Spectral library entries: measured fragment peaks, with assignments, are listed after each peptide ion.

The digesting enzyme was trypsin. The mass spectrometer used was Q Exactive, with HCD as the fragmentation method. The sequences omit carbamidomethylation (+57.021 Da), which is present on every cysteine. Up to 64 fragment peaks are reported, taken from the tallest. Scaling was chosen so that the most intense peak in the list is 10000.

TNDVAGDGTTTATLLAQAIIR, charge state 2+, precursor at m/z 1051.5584
124.810 ... 2397;
128.073 ... 2404;
136.076 ... 2554;
143.546 ... 2045;
154.610 ... 2272;
174.731 ... 2842;
217.082 ... 2441;
220.429 ... 2537;
288.204 ... 2896 <y2>;
301.111 ... 3262;
330.399 ... 2311;
331.125 ... 10000 <b3>;
332.108 ... 4614;
373.193 ... 2325;
430.192 ... 2703 <b4>;
472.331 ... 2913 <y4>;
650.311 ... 2319;
671.423 ... 6699 <y6>;
897.594 ... 2634 <y8>;
998.643 ... 5781 <y9>;
1042.116 ... 2361;
1069.675 ... 6670 <y10>;
1170.730 ... 6460 <y11>;
1271.785 ... 5029 <y12>;
1273.766 ... 2686;
1429.832 ... 2761 <y14>;
1430.869 ... 3784;
1601.869 ... 4529 <y16>;
1672.907 ... 4436 <y17>;
1960.987 ... 3127
How sure: 99%

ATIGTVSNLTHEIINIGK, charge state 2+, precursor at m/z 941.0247
120.081 ... 2106;
129.102 ... 5527 <y1-H2O>;
136.076 ... 8799;
145.097 ... 1674 <a2>;
147.112 ... 4021 <y1>;
148.061 ... 1630;
153.621 ... 2128;
157.134 ... 1716;
169.098 ... 1661;
171.112 ... 1575;
173.092 ... 2976 <b2>;
175.119 ... 1626;
185.164 ... 1469;
186.124 ... 4639 <y2-H2O>;
187.145 ... 1517;
191.523 ... 1522;
203.121 ... 2162;
204.134 ... 10000 <y2>;
209.098 ... 1716;
228.134 ... 2421;
231.097 ... 2096;
240.135 ... 1530;
244.093 ... 2605;
245.076 ... 1630;
249.160 ... 5317;
254.150 ... 2477;
267.108 ... 2671;
268.165 ... 2274 <b3-H2O>;
277.155 ... 3640;
298.446 ... 1388;
301.107 ... 2010;
317.218 ... 4116 <y3>;
325.188 ... 1869 <b4-H2O>;
343.194 ... 1536 <b4>;
355.198 ... 2045;
367.795 ... 1567;
426.235 ... 3772 <b5-H2O>;
431.261 ... 6128 <y4>;
444.171 ... 1443;
507.289 ... 1829;
526.310 ... 1683;
540.270 ... 2510;
544.348 ... 3704 <y5>;
596.783 ... 3389;
632.301 ... 4756;
795.404 ... 2617;
821.446 ... 2571;
850.407 ... 2372;
908.486 ... 2026;
923.532 ... 2712 <y8>;
949.471 ... 1843;
1022.530 ... 1969;
1024.588 ... 2366 <y9>;
1129.591 ... 2271;
1143.604 ... 2363;
1187.629 ... 2717;
1189.549 ... 2101;
1244.632 ... 3855;
1251.705 ... 2502 <y11>;
1263.598 ... 4309;
1320.703 ... 2615;
1337.700 ... 3196 <b13>;
1338.724 ... 5449 <y12>;
1339.752 ... 4441
How sure: 99%

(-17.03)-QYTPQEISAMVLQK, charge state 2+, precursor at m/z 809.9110
120.081 ... 674;
129.103 ... 1632 <y1-H2O>;
130.087 ... 1232 <y1-NH3>;
136.076 ... 4243 <Imm-Y>;
141.102 ... 759;
147.113 ... 2363 <y1>;
169.097 ... 1293;
181.097 ... 651;
198.124 ... 1371 <internal PQ-CO>;
226.119 ... 9668 <internal PQ>;
233.129 ... 603;
235.144 ... 2471;
239.150 ... 536;
240.134 ... 812;
242.150 ... 1471 <internal LQ>;
248.160 ... 655;
257.161 ... 1870 <y2-H2O>;
258.109 ... 984 <internal QE>;
258.145 ... 2524 <y2-NH3>;
263.139 ... 1528;
275.172 ... 2634 <y2>;
282.181 ... 558;
290.117 ... 1151 <internal SAM>;
290.151 ... 539;
302.154 ... 533 <internal AMV>;
318.145 ... 641;
319.197 ... 748;
327.167 ... 1267 <internal TPQ>;
334.176 ... 1033;
338.135 ... 700;
355.161 ... 10000 <internal PQE>;
376.150 ... 568 <b3>;
388.256 ... 4651 <y3>;
389.184 ... 1663 <internal SAMV>;
403.199 ... 629 <internal ISAM>;
440.252 ... 842;
468.246 ... 2493 <internal PQEI>;
482.262 ... 911;
484.259 ... 555;
487.324 ... 2034 <y4>;
502.271 ... 1293;
564.809 ... 680 <y10-H2O^2>;
583.250 ... 706 <b5-H2O>;
613.829 ... 794 <y11-NH3^2>;
618.367 ... 1259 <y5>;
622.341 ... 1757 <y11^2>;
631.311 ... 636;
689.403 ... 1227 <y6>;
712.296 ... 625 <b6-H2O>;
730.305 ... 1392 <b6>;
742.378 ... 900;
757.356 ... 615;
776.434 ... 5420 <y7>;
799.399 ... 1361;
889.519 ... 2903 <y8>;
962.461 ... 700;
995.484 ... 659;
1018.560 ... 3369 <y9>;
1019.496 ... 2159;
1020.484 ... 1158;
1129.597 ... 649 <y10-NH3>;
1146.620 ... 856 <y10>;
1150.521 ... 1115;
1243.674 ... 1025 <y11>
How sure: 99%